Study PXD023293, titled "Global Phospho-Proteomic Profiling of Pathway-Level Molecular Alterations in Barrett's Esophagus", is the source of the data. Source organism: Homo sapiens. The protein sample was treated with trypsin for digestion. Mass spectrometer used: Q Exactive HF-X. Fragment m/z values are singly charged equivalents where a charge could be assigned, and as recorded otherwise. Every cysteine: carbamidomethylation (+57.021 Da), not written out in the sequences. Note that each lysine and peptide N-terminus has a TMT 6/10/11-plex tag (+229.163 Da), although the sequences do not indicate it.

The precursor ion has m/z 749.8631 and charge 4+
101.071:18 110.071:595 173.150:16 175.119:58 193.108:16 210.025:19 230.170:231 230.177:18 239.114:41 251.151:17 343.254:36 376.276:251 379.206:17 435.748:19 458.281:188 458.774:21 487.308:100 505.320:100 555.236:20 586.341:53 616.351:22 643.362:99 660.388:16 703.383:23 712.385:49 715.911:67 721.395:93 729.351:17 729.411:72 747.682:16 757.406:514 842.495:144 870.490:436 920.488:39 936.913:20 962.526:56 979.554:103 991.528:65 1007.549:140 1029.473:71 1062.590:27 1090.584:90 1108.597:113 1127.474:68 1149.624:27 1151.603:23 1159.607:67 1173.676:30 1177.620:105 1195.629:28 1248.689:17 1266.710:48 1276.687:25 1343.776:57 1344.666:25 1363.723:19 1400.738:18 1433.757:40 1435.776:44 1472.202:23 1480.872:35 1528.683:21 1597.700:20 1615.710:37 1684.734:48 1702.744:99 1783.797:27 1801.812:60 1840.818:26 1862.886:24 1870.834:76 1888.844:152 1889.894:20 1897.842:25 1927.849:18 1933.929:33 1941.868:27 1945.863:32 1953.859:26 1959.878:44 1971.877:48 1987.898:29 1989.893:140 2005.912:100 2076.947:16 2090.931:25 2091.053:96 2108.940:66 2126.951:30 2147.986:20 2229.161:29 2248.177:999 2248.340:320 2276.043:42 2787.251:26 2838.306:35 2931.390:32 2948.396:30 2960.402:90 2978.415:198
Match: LDQGNLHTSVSSAQGQDAAQSEEK with a calcium ion in place of two protons (+37.947 Da); the site is not settled
ID confidence: 90%
Other possibilities: none close
Protein's organism: Homo sapiens | Precursor neutral mass: 2995.423 Da
Annotated peaks:
376.276: y1
505.320: y2
721.395: y4
920.488: y6
991.528: y7
1528.683: y12
1615.710: y13
1702.744: y14
1801.812: y15
1888.844: y16
1989.893: y17
2126.951: y18
343.254: b1
458.281: b2
586.341: b3
643.362: b4
757.406: b5
870.490: b6
1007.549: b7
1108.597: b8
1195.629: b9
2005.912: b17
2076.947: b18
2147.986: b19
2276.043: b20
487.308: y2-H2O
616.351: y3-H2O
703.383: y4-H2O
1127.474: y8-NH3
1597.700: y13-H2O
1684.734: y14-H2O
1783.797: y15-H2O
1870.834: y16-H2O
1971.877: y17-H2O
2108.940: y18-H2O
1090.584: b8-H2O
1177.620: b9-H2O
1276.687: b10-H2O
1363.723: b11-H2O
1987.898: b17-H2O
729.411: a5
842.495: a6
979.554: a7
239.114: HT internal
251.151: LH internal
101.071: immonium Q
110.071: immonium H
230.170: whole tag